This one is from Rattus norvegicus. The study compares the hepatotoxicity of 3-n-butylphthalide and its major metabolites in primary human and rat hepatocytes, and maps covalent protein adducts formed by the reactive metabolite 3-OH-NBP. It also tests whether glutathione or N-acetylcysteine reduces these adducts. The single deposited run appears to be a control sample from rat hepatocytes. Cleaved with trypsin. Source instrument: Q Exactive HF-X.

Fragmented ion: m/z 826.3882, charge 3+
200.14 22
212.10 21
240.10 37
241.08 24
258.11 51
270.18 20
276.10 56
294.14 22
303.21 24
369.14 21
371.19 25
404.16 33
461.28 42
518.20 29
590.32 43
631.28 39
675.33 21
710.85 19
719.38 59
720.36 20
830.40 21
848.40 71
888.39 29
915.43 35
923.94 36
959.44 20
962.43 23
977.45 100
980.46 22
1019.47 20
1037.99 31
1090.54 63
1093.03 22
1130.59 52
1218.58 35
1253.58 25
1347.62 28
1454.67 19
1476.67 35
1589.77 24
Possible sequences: none found